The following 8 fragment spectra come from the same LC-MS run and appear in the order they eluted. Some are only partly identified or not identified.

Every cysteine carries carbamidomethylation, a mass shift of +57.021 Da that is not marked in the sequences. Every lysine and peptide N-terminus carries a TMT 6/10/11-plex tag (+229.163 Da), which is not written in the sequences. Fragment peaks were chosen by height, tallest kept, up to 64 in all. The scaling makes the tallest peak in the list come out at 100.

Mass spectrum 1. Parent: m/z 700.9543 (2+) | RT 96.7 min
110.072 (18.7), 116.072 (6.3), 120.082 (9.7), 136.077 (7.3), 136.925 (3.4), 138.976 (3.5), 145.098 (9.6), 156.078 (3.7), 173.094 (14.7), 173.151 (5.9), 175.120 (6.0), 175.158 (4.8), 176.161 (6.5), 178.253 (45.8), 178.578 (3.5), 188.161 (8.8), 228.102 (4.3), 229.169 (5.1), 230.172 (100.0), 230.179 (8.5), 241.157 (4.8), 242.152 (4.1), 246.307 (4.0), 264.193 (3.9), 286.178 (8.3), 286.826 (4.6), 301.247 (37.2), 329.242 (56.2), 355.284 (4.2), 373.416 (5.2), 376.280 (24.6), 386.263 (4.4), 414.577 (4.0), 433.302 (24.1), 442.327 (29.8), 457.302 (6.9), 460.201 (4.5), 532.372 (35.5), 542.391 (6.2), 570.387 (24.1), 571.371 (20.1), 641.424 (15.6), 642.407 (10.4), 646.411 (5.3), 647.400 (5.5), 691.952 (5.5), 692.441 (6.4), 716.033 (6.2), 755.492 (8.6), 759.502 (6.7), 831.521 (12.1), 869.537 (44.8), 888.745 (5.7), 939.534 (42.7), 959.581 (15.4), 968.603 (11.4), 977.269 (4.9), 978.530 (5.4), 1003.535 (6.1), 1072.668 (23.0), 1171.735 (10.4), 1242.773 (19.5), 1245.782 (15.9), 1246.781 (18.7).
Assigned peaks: 376.280 = y1 +K; 433.302 = y2 +G; 532.372 = y3 +V; 647.400 = y4 +N(+0.98); 831.521 = y6 +AL; 959.581 = y7 +Q; 1072.668 = y8 +L; 329.242 = b1 +V; 442.327 = b2 +L; 570.387 = b3 +Q; 641.424 = b4 +A; 869.537 = b6 +LN(+0.98); 968.603 = b7 +V; 301.247 = a1; 542.391 = a3; 691.952 = precursor-H2O^2; 692.441 = precursor-NH3^2; 242.152 = int. LQ; 230.172 = intact tag
ID: VLQALN(+0.98)VGK
Certainty: 0.65
Could also be: VLQ(+0.98)ALNVGK, probability 0.15
The site of the modification is ambiguous.

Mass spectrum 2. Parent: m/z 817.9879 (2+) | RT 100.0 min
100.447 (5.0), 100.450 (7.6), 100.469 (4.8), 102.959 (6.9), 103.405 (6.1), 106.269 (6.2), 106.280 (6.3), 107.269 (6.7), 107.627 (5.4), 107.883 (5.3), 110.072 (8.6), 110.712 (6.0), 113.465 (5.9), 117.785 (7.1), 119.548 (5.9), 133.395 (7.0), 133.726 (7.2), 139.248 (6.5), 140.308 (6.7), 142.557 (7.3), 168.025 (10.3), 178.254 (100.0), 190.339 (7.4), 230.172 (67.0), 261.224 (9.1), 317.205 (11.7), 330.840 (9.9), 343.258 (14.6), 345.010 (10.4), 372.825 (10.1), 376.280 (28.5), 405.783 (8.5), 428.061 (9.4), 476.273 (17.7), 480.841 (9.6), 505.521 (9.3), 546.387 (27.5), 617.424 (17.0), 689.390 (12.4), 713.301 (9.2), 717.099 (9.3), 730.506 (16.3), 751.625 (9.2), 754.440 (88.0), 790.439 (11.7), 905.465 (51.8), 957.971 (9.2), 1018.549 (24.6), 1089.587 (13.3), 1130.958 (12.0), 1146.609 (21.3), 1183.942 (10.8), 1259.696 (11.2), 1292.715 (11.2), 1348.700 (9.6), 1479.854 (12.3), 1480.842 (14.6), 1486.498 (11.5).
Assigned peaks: 376.280 = y1 +K; 546.387 = y3 +GL; 617.424 = y4 +A; 730.506 = y5 +L; 1292.715 = y9; 343.258 = b1 +L; 689.390 = b3 +W(+31.99)Q; 790.439 = b4 +T; 905.465 = b5 +D; 1018.549 = b6 +L; 1089.587 = b7 +A; 1146.609 = b8 +G; 1259.696 = b9 +L; 230.172 = intact tag
ID: LW(+31.99)QTDLAGLK
Certainty: 0.90
Mods: dioxidation on W2; Elemental formula: C69[13C]8H125N15[15N]2O21; Precursor mass error: +10.2 ppm

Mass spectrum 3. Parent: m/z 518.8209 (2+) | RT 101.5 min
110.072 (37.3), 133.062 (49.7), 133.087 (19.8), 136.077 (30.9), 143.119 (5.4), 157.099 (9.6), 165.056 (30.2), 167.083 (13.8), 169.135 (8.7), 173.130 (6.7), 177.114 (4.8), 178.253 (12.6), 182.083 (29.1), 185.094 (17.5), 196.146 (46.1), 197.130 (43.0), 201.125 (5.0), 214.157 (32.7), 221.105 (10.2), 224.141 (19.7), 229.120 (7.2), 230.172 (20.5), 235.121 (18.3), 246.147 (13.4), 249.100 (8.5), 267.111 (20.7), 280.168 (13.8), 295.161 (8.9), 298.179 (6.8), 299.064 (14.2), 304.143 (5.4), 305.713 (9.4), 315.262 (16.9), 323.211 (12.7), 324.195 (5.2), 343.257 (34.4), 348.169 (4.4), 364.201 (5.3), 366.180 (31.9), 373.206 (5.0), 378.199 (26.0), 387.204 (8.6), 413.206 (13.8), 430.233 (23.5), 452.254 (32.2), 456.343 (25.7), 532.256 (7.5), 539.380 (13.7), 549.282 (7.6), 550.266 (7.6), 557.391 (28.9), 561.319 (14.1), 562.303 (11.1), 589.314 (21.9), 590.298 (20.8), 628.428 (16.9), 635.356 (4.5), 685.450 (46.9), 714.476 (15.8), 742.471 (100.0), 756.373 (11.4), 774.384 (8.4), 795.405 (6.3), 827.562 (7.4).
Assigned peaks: 182.083 = y1 +Y; 343.257 = b1 +I; 456.343 = b2 +I; 557.391 = b3 +T; 628.428 = b4 +A; 685.450 = b5 +G; 742.471 = b6 +G; 539.380 = b3-H2O; 315.262 = a1; 714.476 = a6; 136.077 = Imm-Y; 230.172 = intact tag
ID: IITAGGIY
Certainty: 0.99
Mods: only the fixed ones; Elemental formula: C46[13C]4H82N9[15N]O13; Precursor mass error: +10.1 ppm; Cleavage: one end was not made by the enzyme

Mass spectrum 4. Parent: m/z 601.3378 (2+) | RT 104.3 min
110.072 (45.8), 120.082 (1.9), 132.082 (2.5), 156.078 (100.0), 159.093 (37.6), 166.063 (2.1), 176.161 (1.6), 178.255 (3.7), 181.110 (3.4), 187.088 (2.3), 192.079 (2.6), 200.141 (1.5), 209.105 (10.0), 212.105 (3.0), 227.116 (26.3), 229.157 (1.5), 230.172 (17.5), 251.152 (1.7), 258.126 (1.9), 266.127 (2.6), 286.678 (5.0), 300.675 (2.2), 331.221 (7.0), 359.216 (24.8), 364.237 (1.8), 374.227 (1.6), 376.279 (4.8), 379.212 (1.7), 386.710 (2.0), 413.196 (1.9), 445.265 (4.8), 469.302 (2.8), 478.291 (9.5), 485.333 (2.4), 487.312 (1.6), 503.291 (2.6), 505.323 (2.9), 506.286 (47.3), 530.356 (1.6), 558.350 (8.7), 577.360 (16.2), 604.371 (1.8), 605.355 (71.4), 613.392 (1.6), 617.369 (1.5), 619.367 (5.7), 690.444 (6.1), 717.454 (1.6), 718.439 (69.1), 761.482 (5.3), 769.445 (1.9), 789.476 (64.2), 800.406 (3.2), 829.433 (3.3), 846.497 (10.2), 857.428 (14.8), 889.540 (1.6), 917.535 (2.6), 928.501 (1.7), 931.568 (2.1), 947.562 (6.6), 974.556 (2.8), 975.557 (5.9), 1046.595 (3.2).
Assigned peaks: 156.078 = y1 +H; 227.116 = y2 +A; 413.196 = y3 +W; 359.216 = b1 +E; 506.286 = b2 +F; 605.355 = b3 +V; 718.439 = b4 +L; 789.476 = b5 +A; 975.557 = b6 +W; 1046.595 = b7 +A; 209.105 = y2-H2O; 331.221 = a1; 478.291 = a2; 577.360 = a3; 690.444 = a4; 761.482 = a5; 947.562 = a6; 258.126 = int. AW; 110.072 = Imm-H; 120.082 = Imm-F; 159.093 = Imm-W; 230.172 = intact tag
ID: EFVLAWAH
Certainty: 0.99
Mods: only the fixed ones; Elemental formula: C56[13C]4H85N12[15N]O13; Precursor mass error: +9.7 ppm; Cleavage: one end was not made by the enzyme

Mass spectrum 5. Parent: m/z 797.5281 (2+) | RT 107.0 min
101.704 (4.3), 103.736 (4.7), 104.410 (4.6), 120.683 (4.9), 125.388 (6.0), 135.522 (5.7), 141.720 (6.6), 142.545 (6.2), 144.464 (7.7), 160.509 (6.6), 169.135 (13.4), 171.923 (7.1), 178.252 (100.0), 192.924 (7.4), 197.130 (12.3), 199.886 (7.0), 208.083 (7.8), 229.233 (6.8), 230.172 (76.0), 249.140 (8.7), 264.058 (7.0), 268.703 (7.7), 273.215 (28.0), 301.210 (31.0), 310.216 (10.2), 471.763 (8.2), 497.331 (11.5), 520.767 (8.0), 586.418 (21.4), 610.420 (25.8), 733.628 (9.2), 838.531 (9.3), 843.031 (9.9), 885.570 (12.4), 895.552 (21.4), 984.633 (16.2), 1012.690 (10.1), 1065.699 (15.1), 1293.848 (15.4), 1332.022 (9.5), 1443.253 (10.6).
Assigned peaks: 586.418 = y3 +KPL; 885.570 = y6 +EGI; 984.633 = y7 +V; 1293.848 = y10 +PVL; 301.210 = b1 +A; 497.331 = b3 +PV; 610.420 = b4 +L; 838.531 = b6 +VE; 895.552 = b7 +G; 273.215 = a1; 310.216 = int. PVL; 230.172 = intact tag
ID: APVLVEGIKPL
Certainty: 0.95
Mods: only the fixed ones; Elemental formula: C70[13C]8H134N14[15N]2O18; Precursor mass error: +9.1 ppm; Cleavage: one end was not made by the enzyme

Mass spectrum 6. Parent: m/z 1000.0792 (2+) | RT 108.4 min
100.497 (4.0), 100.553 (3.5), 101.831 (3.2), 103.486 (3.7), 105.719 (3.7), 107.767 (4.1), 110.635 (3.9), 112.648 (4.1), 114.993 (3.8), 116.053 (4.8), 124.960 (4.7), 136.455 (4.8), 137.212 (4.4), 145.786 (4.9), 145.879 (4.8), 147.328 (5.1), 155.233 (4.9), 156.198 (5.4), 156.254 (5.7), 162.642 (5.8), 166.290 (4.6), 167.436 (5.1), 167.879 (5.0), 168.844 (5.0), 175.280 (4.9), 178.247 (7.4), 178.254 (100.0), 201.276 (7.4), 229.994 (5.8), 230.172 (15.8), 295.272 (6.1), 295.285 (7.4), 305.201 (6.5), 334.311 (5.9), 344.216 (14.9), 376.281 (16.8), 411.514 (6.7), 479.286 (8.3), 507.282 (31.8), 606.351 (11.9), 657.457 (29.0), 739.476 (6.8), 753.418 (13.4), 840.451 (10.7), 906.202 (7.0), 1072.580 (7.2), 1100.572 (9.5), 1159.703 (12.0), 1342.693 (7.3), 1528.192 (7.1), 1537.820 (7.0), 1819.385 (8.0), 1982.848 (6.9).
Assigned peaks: 376.281 = y1 +K; 657.457 = y4 +PAI; 1159.703 = y8; 344.216 = b1 +N; 507.282 = b2 +Y; 606.351 = b3 +V; 753.418 = b4 +F; 840.451 = b5 +S; 1100.572 = b7 +PY; 1342.693 = b9 +LE; 479.286 = a2; 1072.580 = a7; 230.172 = intact tag
ID: NYVFSPYLEPAIK
Certainty: 0.99
Mods: only the fixed ones; Elemental formula: C91[13C]8H149N17[15N]2O24; Precursor mass error: +10.3 ppm; Cleavage: one end was not made by the enzyme

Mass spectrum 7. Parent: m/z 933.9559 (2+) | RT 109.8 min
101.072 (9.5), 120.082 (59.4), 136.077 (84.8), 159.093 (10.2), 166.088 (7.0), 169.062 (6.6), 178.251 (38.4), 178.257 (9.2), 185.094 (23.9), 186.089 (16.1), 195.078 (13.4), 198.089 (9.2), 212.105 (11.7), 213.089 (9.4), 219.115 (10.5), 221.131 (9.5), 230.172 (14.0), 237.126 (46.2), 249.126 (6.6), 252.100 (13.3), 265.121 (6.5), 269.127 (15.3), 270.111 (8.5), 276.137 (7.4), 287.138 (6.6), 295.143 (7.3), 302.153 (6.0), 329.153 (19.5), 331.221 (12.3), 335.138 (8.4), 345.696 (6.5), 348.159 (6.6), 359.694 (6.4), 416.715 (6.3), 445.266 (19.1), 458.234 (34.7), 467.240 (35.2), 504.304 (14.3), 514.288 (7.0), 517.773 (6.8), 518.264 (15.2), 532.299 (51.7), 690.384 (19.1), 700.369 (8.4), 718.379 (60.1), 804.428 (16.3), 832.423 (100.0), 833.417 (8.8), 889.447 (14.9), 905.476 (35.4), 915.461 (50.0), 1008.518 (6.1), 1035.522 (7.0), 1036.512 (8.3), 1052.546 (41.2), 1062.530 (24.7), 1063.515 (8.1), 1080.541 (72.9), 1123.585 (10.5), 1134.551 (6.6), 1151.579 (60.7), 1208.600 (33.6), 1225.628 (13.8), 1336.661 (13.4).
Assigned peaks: 166.088 = y1 +F; 329.153 = y2 +Y; 331.221 = b1 +T; 445.266 = b2 +N; 532.299 = b3 +S; 718.379 = b4 +W; 832.423 = b5 +N; 1080.541 = b7 +TF; 1151.579 = b8 +A; 1208.600 = b9 +G; 1336.661 = b10 +Q; 514.288 = b3-H2O; 700.369 = b4-H2O; 915.461 = b6-H2O; 1062.530 = b7-H2O; 1063.515 = b7-NH3; 1134.551 = b8-NH3; 504.304 = a3; 690.384 = a4; 804.428 = a5; 1052.546 = a7; 1123.585 = a8; 186.089 = int. GQ; 219.115 = int. FA; 221.131 = int. TF-CO; 237.126 = int. TY-CO; 249.126 = int. TF; 265.121 = int. TY; 269.127 = int. GQT-H2O; 276.137 = int. FAG; 287.138 = int. GQT; 101.072 = Imm-Q; 120.082 = Imm-F; 136.077 = Imm-Y; 159.093 = Imm-W; 230.172 = intact tag
ID: TNSWNTFAGQTTYF
Certainty: 0.99
Mods: only the fixed ones; Elemental formula: C83[13C]4H120N19[15N]O26; Precursor mass error: +9.9 ppm; Cleavage: one end was not made by the enzyme

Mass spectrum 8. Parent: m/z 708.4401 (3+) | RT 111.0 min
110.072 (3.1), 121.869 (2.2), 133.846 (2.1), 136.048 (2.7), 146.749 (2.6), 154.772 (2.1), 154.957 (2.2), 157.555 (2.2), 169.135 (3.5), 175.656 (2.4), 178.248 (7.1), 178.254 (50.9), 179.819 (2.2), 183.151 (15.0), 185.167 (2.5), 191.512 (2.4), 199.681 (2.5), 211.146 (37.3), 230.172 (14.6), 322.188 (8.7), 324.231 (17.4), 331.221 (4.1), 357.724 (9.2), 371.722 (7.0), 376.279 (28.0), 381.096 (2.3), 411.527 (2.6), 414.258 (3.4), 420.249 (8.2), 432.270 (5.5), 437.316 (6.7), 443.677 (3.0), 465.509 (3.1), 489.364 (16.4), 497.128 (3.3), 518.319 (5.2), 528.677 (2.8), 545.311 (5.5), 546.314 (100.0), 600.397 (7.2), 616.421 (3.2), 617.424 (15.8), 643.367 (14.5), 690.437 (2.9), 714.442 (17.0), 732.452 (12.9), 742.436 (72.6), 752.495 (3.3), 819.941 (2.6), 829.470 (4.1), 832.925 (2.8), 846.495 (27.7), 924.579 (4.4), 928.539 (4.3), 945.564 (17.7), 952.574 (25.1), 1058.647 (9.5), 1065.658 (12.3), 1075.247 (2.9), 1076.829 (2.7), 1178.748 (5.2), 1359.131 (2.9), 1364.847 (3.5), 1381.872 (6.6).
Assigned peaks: 376.279 = y1 +K; 489.364 = y2 +L; 617.424 = y3 +Q; 732.452 = y4 +D; 846.495 = y5 +N; 945.564 = y6 +V; 1058.647 = y7 +L; 1381.872 = y10 +PLI; 331.221 = b1 +T; 432.270 = b2 +T; 546.314 = b3 +N; 643.367 = b4 +P; 742.436 = b5 +V; 952.574 = b7 +PL; 1065.658 = b8 +I; 1178.748 = b9 +L; 600.397 = y3-NH3; 714.442 = y4-H2O; 357.724 = y4-H2O^2; 829.470 = y5-NH3; 928.539 = y6-NH3; 1364.847 = y10-NH3; 414.258 = b2-H2O; 518.319 = a3; 924.579 = a7; 183.151 = int. PL-CO; 211.146 = int. PL; 324.231 = int. PLI; 437.316 = int. PLIL; 230.172 = intact tag
ID: TTNPVPLILVNDQLK
Certainty: 0.99
Mods: only the fixed ones; Elemental formula: C91[13C]8H169N21[15N]2O27; Precursor mass error: +10.2 ppm; Cleavage: one end was not made by the enzyme

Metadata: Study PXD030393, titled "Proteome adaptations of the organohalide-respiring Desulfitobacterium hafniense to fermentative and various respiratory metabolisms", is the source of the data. The sample was obtained from Desulfitobacterium hafniense DCB-2. Recorded for this sample: strain: DCB-2; material: cells; extract: OFF-Gel peptide fraction; fraction: 05. enzyme=trypsin. Instrument used: Orbitrap Fusion Lumos. Fragmentation used: HCD.